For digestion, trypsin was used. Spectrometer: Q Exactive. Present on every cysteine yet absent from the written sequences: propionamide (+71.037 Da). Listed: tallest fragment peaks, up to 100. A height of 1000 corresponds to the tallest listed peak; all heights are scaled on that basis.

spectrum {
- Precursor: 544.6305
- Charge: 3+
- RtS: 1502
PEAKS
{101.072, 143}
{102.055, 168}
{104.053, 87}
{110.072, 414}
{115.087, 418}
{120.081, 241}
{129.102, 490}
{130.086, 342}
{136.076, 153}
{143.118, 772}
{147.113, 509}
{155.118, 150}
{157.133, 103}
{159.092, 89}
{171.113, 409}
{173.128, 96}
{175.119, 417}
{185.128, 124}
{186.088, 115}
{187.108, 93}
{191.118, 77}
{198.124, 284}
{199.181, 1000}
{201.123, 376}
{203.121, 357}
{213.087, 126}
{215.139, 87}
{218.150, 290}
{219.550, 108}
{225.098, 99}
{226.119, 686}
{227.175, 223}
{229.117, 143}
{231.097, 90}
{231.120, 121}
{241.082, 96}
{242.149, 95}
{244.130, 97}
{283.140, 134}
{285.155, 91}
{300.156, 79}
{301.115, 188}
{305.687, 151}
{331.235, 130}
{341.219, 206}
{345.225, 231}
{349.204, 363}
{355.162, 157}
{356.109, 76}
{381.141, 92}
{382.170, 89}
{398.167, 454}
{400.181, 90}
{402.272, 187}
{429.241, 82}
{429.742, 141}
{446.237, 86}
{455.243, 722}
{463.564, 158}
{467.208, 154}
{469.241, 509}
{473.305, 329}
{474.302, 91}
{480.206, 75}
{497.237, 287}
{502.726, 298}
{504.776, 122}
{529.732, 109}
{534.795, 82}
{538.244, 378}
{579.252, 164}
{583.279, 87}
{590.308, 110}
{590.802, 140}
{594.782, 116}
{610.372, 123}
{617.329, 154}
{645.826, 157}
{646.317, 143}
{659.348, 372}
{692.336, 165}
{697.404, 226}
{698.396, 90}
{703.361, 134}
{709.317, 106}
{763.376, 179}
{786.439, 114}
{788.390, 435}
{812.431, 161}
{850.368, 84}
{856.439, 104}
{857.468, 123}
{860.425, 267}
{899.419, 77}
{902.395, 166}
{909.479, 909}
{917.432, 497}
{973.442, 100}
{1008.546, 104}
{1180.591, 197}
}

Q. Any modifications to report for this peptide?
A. No, none.

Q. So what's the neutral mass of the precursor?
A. The calculation (m/z − 1.00728) × 3 returns 1630.870 Da.

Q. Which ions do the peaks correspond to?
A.
imm(Q): 101.072
imm(H): 110.072
y1-H2O: 129.102
y1-NH3: 130.086
y1: 147.113
a2: 199.181
y2-NH3: 201.123
y2: 218.150
b2: 227.175
internal PQG: 283.140
internal QGD: 301.115
y6(2+): 305.687
y3: 331.235
y7(2+): 349.204
internal PQGD: 398.167
internal QGDV: 400.181
y4: 402.272
y9-H2O(2+): 446.237
y9(2+): 455.243
y14(3+): 469.241
y5: 473.305
internal PQGDV: 497.237
y10(2+): 504.776
internal PDSHAA: 579.252
y12(2+): 590.802
y6: 610.372
y13-H2O(2+): 645.826
y13-NH3(2+): 646.317
y7: 697.404
y14(2+): 703.361
y8: 812.431
y9: 909.479
y10: 1008.546
y12: 1180.591

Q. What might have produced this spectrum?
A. LIPQGDVPDSHAALAK
Posterior probability: 99%